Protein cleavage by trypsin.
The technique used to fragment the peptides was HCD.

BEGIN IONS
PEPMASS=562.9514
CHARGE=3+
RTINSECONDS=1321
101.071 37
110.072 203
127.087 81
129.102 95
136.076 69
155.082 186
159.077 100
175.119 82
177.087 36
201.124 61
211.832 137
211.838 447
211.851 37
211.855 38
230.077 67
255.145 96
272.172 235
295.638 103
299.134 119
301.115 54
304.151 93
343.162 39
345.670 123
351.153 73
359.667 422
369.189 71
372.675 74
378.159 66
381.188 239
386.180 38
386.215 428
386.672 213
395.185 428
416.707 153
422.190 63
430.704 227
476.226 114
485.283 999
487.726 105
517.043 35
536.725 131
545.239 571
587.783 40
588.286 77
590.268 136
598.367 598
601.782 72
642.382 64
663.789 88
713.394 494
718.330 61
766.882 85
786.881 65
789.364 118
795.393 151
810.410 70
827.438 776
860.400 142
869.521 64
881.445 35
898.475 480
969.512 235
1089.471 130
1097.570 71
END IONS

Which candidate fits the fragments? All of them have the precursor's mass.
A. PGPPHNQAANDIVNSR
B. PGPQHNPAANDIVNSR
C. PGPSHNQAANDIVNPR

(C)

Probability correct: 99%
Annotation:
| m/z | ion |
|---|---|
| 101.071 | immonium Q |
| 110.072 | immonium H |
| 127.087 | a2 |
| 155.082 | b2 |
| 175.119 | y1 |
| 230.077 | internal ND |
| 255.145 | y2-NH3 |
| 272.172 | y2 |
| 295.638 | b6 2+ |
| 301.115 | internal AND |
| 343.162 | internal NDI |
| 351.153 | b7-NH3 2+ |
| 359.667 | b7 2+ |
| 369.189 | y3-NH3 |
| 386.180 | b8-H2O 2+ |
| 386.215 | y3 |
| 386.672 | b8-NH3 2+ |
| 395.185 | b8 2+ |
| 422.190 | b9-NH3 2+ |
| 430.704 | b9 2+ |
| 476.226 | b5 |
| 485.283 | y4 |
| 487.726 | b10 2+ |
| 536.725 | b11-NH3 2+ |
| 545.239 | b11 2+ |
| 590.268 | b6 |
| 598.367 | y5 |
| 601.782 | b12 2+ |
| 713.394 | y6 |
| 718.330 | b7 |
| 766.882 | y14 2+ |
| 786.881 | y15-NH3 2+ |
| 789.364 | b8 |
| 795.393 | y15 2+ |
| 810.410 | y7-NH3 |
| 827.438 | y7 |
| 860.400 | b9 |
| 881.445 | y8-NH3 |
| 898.475 | y8 |
| 969.512 | y9 |
| 1089.471 | b11 |
| 1097.570 | y10 |